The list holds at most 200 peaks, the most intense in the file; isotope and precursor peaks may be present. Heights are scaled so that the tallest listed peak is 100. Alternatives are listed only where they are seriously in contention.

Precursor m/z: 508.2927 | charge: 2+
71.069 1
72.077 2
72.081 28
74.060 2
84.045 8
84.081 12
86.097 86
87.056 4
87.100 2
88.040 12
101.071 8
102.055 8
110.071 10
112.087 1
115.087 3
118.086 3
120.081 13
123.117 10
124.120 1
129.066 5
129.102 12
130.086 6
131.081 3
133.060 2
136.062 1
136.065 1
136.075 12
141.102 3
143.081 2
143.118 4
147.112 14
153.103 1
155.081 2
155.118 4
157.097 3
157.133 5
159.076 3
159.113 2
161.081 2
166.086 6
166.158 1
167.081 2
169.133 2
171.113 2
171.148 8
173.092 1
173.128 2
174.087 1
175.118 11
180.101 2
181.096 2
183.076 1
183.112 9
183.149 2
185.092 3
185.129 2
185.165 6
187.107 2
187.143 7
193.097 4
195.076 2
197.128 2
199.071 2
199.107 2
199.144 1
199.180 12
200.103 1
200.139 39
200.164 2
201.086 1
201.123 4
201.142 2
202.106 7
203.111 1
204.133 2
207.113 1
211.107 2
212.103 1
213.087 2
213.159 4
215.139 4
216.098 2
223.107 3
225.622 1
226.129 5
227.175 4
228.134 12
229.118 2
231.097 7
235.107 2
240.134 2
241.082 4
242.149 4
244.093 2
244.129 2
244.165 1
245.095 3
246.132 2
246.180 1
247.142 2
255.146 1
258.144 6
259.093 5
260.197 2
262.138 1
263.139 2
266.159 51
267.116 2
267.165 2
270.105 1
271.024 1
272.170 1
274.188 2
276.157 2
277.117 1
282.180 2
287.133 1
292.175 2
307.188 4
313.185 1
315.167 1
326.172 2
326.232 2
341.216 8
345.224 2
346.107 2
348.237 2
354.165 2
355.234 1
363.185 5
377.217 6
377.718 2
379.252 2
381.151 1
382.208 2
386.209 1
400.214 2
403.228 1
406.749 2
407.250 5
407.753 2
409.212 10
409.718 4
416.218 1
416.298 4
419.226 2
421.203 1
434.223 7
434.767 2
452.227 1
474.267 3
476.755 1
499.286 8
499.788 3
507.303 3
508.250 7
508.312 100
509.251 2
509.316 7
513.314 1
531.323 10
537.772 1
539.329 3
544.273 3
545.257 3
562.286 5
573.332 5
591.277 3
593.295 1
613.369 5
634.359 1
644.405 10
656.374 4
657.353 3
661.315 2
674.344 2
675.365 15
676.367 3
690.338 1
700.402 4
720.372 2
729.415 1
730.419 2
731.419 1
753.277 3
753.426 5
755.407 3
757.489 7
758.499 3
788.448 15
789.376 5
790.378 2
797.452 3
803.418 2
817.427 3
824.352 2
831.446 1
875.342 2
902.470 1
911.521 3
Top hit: NLLLQASEK
Estimated probability: 0.99
Other candidates: none
Modified residues: none; Share of listed intensity explained: 31%; Organism: Danio rerio; Measured neutral mass: 1014.571 Da; Residues the ladder does not order: N1-L2
Assignments: y1 147.112; y2 276.157; y3 363.185; y4 434.223; y5 562.286; y6 675.365; y7 788.448; b2 228.134; b3 341.216; y1-H2O 129.102; y1-NH3 130.086; y2-H2O 258.144; y5-H2O 544.273; y5-NH3 545.257; y6-H2O 657.353; b2-NH3 211.107; a1 87.056; a2 200.139; precursor-H2O^2 499.286; int. QAS 287.133; int. LQA 313.185; int. LLQ 355.234; int. LQAS 400.214; immonium E-H2O 84.045; immonium K-NH3 84.081; immonium L/I 86.097; immonium Q 101.071; immonium E 102.055; immonium L/I+i 87.100; precursor-H2O^2+i 499.788; y6+i 676.367
Probably mixed in: EELIDRLK (2+, m/z 508.29): b2 259.093; y2 260.197; y3 416.298; y4 531.323; y5 644.405; y6 757.489

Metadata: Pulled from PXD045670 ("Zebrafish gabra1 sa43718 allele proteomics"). The sample analysed here came from Danio rerio. TCA precipitation, PreOmics iST tryptic digestion, C18 nanoLC (180 min gradient), Q Exactive Plus DDA top10 positive mode, label-free spectral counts. Recorded for this sample: material: whole brain homogenate. Protein digestion was performed with trypsin.